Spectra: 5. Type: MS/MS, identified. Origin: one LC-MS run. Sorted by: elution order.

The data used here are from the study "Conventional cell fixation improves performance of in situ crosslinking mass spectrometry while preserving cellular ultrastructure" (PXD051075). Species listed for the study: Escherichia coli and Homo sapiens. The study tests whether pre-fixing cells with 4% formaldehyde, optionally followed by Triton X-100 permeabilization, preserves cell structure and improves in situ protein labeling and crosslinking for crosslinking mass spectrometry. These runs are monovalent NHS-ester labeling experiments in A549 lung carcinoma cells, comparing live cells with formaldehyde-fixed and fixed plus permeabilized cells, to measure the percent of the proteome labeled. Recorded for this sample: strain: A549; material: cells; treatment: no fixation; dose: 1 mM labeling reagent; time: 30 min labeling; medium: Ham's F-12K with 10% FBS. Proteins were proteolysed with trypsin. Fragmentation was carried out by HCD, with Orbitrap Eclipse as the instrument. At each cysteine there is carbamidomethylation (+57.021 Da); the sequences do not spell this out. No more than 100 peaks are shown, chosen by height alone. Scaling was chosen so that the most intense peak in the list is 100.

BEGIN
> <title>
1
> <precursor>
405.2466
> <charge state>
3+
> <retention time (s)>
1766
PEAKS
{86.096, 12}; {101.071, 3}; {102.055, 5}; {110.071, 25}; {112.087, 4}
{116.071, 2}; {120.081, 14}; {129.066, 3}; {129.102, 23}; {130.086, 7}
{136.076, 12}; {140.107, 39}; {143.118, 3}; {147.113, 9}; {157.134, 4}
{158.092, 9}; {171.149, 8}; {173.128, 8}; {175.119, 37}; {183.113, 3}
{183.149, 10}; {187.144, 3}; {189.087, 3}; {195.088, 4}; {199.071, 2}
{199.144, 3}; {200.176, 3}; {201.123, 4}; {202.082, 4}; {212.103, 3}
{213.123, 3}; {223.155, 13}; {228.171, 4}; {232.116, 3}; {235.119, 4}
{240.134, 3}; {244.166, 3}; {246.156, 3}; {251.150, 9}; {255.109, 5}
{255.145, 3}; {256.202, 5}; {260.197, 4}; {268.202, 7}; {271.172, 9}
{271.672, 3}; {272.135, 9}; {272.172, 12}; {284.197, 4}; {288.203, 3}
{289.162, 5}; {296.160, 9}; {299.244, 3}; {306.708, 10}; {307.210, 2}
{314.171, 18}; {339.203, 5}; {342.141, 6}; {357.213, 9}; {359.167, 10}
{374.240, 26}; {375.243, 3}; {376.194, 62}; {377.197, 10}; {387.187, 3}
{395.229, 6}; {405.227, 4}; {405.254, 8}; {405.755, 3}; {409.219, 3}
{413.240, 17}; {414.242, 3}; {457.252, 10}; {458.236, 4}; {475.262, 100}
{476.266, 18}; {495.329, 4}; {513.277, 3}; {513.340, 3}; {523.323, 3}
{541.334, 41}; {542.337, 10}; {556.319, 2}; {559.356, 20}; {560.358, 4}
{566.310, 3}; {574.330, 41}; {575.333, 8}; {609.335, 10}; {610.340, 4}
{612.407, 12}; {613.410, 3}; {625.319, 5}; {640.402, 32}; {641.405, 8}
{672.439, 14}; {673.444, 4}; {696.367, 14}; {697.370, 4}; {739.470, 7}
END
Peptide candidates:
- KVEK[Propionyl]VVVSNR: good
Annotated peaks: 102.055 = Imm-E | 112.087 = Imm-R-17 | 158.092 = y1-17 | 171.149 = int(VV-28) | 175.119 = y1 | 199.144 = int(VV) | 200.176 = a2 | 202.082 = int(SN) | 228.171 = b2 | 256.202 = int(K[Propionyl]V-28) | 271.172 = b4^2 | 271.672 = b4^2 isotope | 272.135 = y2-17 | 284.197 = int(K[Propionyl]V) | 289.162 = y2 | 296.160 = int(EK[Propionyl]-18) | 314.171 = int(EK[Propionyl]) | 339.203 = b3-18 | 357.213 = b3 | 359.167 = y3-17 | 376.194 = y3 | 377.197 = y3 isotope | 395.229 = int(VEK[Propionyl]-18) | 413.240 = int(VEK[Propionyl]) | 414.242 = int(VEK[Propionyl]) isotope | 457.252 = y4-18 | 458.236 = y4-17 | 475.262 = y4 | 476.266 = y4 isotope | 513.340 = a4 | 523.323 = b4-18 | 541.334 = b4 | 542.337 = b4 isotope | 556.319 = y5-18 | 574.330 = y5 | 575.333 = y5 isotope | 612.407 = a5 | 613.410 = a5 isotope | 640.402 = b5 | 641.405 = b5 isotope | 739.470 = b6

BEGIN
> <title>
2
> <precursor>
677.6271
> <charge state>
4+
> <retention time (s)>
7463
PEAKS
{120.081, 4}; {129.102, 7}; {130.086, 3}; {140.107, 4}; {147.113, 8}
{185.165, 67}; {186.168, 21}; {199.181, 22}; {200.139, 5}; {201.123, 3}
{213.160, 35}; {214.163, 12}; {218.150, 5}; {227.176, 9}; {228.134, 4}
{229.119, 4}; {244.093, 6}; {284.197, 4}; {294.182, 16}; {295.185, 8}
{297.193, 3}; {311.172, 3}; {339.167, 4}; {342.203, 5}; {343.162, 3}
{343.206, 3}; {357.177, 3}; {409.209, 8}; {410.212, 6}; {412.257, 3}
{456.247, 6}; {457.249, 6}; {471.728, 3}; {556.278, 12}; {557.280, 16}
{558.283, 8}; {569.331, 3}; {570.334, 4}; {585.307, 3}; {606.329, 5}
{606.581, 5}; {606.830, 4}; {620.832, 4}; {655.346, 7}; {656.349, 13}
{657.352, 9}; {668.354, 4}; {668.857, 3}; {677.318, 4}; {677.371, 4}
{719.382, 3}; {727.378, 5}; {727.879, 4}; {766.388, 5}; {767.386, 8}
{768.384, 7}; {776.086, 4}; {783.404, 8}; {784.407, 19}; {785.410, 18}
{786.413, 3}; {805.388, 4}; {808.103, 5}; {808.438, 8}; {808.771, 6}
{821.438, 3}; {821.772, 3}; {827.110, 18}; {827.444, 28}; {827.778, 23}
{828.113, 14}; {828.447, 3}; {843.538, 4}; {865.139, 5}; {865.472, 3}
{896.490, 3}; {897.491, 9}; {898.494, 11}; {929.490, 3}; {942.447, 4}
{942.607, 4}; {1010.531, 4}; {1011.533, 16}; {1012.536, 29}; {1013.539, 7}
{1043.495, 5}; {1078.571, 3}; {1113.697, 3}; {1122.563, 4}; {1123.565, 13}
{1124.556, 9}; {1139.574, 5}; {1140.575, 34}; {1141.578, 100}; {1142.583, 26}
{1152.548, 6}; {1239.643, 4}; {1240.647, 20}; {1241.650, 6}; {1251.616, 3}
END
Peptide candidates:
- ILGPGLNK[Propionyl]AGKFPSLLTHNENMVAK picked at isotope +2: good
Annotated peaks: 120.081 = Imm-F | 129.102 = y1-18 | 130.086 = y1-17 | 147.113 = y1 | 199.181 = a2 | 200.139 = y2-18 | 201.123 = y2-17 | 218.150 = y2 | 227.176 = b2 | 284.197 = b3 | 412.257 = int(LNK[Propionyl]) | 471.728 = y8^2 | 606.329 = y22^4 | 606.581 = y22^4 isotope | 606.830 = y22^4 2nd isotope | 727.378 = y13^2 | 727.879 = y13^2 isotope | 805.388 = y7 | 808.103 = y22^3 | 808.438 = y22^3 isotope | 808.771 = y22^3 2nd isotope | 827.110 = y23^3 | 827.444 = y23^3 isotope | 827.778 = y23^3 2nd isotope | 828.113 = y23^3 3rd isotope | 942.447 = y8 | 1012.536 = y18-17^2 | 1043.495 = y9

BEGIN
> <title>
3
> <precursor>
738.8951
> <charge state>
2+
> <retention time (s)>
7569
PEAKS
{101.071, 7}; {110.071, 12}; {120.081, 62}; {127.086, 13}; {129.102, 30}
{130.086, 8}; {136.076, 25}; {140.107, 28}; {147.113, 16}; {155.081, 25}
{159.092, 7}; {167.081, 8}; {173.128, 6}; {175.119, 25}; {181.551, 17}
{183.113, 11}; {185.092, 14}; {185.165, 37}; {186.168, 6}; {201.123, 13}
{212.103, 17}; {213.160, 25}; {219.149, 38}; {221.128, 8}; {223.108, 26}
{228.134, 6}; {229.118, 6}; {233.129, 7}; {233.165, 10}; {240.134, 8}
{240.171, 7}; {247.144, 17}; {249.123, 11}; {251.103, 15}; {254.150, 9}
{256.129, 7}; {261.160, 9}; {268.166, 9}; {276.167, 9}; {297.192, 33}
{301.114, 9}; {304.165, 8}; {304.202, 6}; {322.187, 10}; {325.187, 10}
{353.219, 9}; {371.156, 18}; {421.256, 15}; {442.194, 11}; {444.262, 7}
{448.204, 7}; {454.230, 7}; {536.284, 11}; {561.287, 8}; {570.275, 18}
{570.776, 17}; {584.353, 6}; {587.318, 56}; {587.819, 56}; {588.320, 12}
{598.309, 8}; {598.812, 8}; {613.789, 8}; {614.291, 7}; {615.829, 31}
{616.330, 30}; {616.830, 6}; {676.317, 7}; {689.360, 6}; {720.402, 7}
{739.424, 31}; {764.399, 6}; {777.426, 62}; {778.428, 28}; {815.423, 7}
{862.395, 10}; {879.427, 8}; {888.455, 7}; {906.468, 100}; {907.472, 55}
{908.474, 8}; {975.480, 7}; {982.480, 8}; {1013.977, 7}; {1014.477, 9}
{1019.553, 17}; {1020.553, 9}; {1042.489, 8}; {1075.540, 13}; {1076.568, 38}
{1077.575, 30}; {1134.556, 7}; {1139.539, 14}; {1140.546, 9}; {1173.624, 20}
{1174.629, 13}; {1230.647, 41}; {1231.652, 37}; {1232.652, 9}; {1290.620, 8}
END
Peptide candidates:
- VFGPGIEGK[Propionyl]DVFR: good
Annotated peaks: 120.081 = Imm-F | 127.086 = int(GP-28) | 155.081 = int(GP) | 175.119 = y1 | 212.103 = int(GPG) | 219.149 = a2 | 247.144 = b2 | 268.166 = int(PGI) | 276.167 = a3 | 304.165 = b3 | 322.187 = y2 | 325.187 = int(GPGI) | 421.256 = y3 | 454.230 = int(PGIEG) | 536.284 = y4 | 587.318 = y10^2 | 587.819 = y10^2 isotope | 588.320 = y10^2 2nd isotope | 615.829 = y11^2 | 616.330 = y11^2 isotope | 616.830 = y11^2 2nd isotope | 689.360 = y12^2 | 720.402 = y5 | 777.426 = y6 | 778.428 = y6 isotope | 888.455 = y7-18 | 906.468 = y7 | 907.472 = y7 isotope | 908.474 = y7 2nd isotope | 1019.553 = y8 | 1020.553 = y8 isotope | 1076.568 = y9 | 1077.575 = y9 isotope | 1173.624 = y10 | 1174.629 = y10 isotope | 1230.647 = y11 | 1231.652 = y11 isotope | 1232.652 = y11 2nd isotope

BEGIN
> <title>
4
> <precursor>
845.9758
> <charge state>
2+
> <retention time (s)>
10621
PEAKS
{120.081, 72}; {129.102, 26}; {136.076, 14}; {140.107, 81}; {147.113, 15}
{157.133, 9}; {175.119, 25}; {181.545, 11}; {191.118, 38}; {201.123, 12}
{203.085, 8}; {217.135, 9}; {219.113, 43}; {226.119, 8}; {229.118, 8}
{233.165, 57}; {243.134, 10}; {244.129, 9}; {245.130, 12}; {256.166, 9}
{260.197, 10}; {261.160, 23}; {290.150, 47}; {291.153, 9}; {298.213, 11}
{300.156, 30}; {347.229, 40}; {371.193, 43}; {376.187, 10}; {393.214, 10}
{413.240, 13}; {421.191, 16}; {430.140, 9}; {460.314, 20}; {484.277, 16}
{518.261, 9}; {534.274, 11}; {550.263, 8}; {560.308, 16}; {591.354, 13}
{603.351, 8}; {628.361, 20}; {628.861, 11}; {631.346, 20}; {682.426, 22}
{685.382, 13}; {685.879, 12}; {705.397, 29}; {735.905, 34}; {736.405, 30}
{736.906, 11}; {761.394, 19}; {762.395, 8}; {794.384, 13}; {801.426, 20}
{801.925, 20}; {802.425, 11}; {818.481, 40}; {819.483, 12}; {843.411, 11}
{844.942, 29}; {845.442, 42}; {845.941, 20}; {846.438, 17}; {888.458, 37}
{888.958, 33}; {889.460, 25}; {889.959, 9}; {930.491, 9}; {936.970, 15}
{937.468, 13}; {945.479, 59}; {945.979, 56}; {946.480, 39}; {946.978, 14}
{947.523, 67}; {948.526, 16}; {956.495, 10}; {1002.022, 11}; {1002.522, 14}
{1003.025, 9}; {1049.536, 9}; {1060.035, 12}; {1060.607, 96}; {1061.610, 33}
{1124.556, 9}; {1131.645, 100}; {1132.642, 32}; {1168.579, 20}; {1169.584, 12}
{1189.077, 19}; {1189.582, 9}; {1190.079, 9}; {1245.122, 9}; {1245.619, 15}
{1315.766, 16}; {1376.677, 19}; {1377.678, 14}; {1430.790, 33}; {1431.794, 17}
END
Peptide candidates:
- FLDK[Propionyl]ALELNMLSLK: good
Annotated peaks: 120.081 = Imm-F | 129.102 = y1-18 | 147.113 = y1 | 233.165 = a2 | 260.197 = y2 | 261.160 = b2 | 347.229 = y3 | 371.193 = int(DK[Propionyl]A) | 376.187 = b3 | 413.240 = int(LDK[Propionyl]) | 460.314 = y4 | 484.277 = int(LDK[Propionyl]A) | 560.308 = b4 | 591.354 = y5 | 603.351 = a5 | 631.346 = b5 | 705.397 = y6 | 818.481 = y7 | 819.483 = y7 isotope | 930.491 = y8-17 | 947.523 = y8 | 948.526 = y8 isotope | 1060.607 = y9 | 1061.610 = y9 isotope | 1131.645 = y10 | 1132.642 = y10 isotope | 1315.766 = y11 | 1430.790 = y12 | 1431.794 = y12 isotope

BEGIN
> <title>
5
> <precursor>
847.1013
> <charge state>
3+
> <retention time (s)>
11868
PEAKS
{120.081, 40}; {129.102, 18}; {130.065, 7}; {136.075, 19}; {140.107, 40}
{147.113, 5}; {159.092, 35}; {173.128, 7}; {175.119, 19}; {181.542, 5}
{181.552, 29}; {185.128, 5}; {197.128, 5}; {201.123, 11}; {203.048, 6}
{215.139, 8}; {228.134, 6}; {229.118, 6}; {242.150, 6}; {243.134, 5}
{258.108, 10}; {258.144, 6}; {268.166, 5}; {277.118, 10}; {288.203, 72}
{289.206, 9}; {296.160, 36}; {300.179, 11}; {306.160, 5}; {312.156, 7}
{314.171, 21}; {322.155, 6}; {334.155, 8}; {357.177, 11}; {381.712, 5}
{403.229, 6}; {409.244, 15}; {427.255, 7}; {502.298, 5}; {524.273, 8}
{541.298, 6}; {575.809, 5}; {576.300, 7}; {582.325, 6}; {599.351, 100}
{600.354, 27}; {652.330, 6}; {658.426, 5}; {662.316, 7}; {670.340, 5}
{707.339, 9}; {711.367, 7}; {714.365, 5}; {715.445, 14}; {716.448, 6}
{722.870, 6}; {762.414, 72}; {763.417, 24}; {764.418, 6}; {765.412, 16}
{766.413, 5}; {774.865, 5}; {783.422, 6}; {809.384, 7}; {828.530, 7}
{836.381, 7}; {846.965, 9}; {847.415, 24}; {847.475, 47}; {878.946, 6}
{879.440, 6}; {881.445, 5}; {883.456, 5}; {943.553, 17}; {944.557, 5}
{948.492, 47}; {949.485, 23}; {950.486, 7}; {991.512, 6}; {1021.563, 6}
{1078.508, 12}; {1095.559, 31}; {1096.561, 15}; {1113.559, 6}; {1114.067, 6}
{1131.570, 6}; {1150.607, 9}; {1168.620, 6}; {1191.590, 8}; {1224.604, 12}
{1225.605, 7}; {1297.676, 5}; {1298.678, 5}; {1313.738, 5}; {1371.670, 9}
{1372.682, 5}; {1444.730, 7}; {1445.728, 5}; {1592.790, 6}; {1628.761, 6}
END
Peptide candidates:
- EK[Propionyl]LDQLKQEFEFWYPVDLR: good
Annotated peaks: 120.081 = Imm-F | 136.075 = Imm-Y | 159.092 = Imm-W | 175.119 = y1 | 197.128 = int(PV) | 201.123 = int(LD-28) | 229.118 = int(LD) | 242.150 = int(QL) | 258.108 = int(QE) | 277.118 = int(EF) | 288.203 = y2 | 289.206 = y2 isotope | 296.160 = b2-18 | 300.179 = y5^2 | 306.160 = int(FW-28) | 312.156 = int(PVD) | 314.171 = b2 | 334.155 = int(FW) | 357.177 = int(LDQ) | 381.712 = y6^2 | 403.229 = y3 | 409.244 = b3-18 | 427.255 = b3 | 502.298 = y4 | 524.273 = b4-18 | 541.298 = int(K[Propionyl]LDQ) | 575.809 = b9-18^2 | 576.300 = b9-17^2 | 582.325 = y5-17 | 599.351 = y5 | 600.354 = y5 isotope | 652.330 = b5-18 | 670.340 = b5 | 722.870 = b11^2 | 762.414 = y6 | 763.417 = y6 isotope | 764.418 = y6 2nd isotope | 765.412 = b6-18 | 766.413 = b6-18 isotope | 783.422 = b6 | 948.492 = y7 | 1021.563 = b8-18 | 1095.559 = y8 | 1096.561 = y8 isotope | 1113.559 = y17^2 | 1114.067 = y17^2 isotope | 1150.607 = b9-18 | 1168.620 = b9 | 1224.604 = y9 | 1225.605 = y9 isotope | 1297.676 = b10-18 | 1298.678 = b10-18 isotope | 1371.670 = y10 | 1372.682 = y10 isotope | 1444.730 = b11 | 1445.728 = b11 isotope | 1628.761 = y12